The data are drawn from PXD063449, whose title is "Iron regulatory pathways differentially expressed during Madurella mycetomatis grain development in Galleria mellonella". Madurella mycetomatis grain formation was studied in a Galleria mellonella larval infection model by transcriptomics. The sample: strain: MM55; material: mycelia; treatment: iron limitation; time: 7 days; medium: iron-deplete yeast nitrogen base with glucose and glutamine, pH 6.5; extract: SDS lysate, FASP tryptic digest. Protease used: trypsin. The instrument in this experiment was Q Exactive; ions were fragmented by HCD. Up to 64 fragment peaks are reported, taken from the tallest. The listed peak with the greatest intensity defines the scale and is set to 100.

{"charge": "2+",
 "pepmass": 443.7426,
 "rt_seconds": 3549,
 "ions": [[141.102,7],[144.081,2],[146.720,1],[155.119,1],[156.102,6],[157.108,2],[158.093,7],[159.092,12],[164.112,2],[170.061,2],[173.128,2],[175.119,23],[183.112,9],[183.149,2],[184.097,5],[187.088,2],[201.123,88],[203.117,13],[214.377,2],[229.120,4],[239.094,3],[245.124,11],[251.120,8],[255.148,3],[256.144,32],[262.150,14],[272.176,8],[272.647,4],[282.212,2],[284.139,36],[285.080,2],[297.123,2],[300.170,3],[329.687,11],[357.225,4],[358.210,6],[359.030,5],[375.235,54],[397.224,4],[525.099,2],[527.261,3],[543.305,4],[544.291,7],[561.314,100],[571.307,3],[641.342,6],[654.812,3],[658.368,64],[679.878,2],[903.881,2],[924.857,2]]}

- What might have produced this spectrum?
  DLPWLSR
Confidence: high
Runners-up: nothing close

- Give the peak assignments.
  y1-H2O at 157.108; y1-NH3 at 158.093; immonium W at 159.092; y1 at 175.119; a2 at 201.123; b2 at 229.120; y2-NH3 at 245.124; int(PW-CO) at 256.144; y2 at 262.150; int(WL-CO) at 272.176; y4-NH3^2 at 272.647; int(PW) at 284.139; int(WL) at 300.170; y5^2 at 329.687; y3-H2O at 357.225; y3-NH3 at 358.210; y3 at 375.235; int(LPW) at 397.224; y4-H2O at 543.305; y4-NH3 at 544.291; y4 at 561.314; y5-NH3 at 641.342; y5 at 658.368

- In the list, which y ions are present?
  y1, y2, y3, y4 and y5.

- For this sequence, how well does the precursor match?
  Since the calculated m/z is 443.7427, the error works out to -0.2 ppm.

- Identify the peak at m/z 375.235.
  The ion y3 gives the peak at m/z 375.235; it corresponds to the last 3 residues (LSR), charge 1+.